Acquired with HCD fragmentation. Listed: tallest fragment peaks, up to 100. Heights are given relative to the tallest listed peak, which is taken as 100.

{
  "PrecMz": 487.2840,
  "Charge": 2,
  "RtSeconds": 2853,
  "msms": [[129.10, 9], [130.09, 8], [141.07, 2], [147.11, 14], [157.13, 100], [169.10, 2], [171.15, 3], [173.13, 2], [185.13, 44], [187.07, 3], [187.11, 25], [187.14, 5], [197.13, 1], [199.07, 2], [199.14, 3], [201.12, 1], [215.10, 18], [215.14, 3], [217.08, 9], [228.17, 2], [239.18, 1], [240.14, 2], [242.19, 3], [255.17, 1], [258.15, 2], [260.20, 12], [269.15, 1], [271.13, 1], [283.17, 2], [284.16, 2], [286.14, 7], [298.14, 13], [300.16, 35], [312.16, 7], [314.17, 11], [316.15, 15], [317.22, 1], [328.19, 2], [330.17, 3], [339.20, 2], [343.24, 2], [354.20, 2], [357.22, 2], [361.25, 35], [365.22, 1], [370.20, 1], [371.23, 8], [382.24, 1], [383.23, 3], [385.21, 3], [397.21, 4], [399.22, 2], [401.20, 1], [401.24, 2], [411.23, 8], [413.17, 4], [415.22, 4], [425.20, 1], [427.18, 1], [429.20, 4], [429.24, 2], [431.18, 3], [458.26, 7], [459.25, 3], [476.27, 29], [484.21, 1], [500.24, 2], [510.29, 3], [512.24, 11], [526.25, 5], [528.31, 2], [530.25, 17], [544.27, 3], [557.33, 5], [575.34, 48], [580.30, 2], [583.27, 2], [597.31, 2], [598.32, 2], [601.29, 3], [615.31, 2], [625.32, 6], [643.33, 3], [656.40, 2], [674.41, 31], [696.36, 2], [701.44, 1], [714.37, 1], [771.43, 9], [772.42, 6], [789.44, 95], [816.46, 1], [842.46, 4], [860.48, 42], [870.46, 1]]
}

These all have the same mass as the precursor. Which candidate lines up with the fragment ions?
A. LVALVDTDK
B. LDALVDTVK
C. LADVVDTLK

LADVVDTLK, candidate C. Matches (b and y ions) = 2 for A, 4 for B and 12 for C.

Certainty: 0.99
Peak annotations: 157.13: a2 | 789.44: y7 | 575.34: y5 | 185.13: b2 | 860.48: y8 | 361.25: y3 | 300.16: b3 | 674.41: y6 | 476.27: y4 | 187.11: DV-28 internal | 215.10: DV internal | 316.15: VDT internal | 147.11: y1 | 298.14: VDT-18 internal | 260.20: y2 | 314.17: DVV internal | 217.08: DT internal | 129.10: y1-18 | 771.43: y7-18 | 371.23: a4 | 130.09: y1-17 | 312.16: DTL-18 internal | 458.26: y4-18 | 286.14: ADV internal | 772.42: y7-17 | 557.33: y5-18 | 842.46: y8-18 | 415.22: VVDT internal | 429.20: DVVD internal | 242.19: y2-18 | 171.15: VV-28 internal | 385.21: ADVV internal | 199.14: VV internal | 330.17: DTL internal | 187.07: AD internal | 696.36: b7-18 | 343.24: y3-18 | 656.40: y6-18 | 199.07: DT-18 internal | 399.22: b4 | 714.37: b7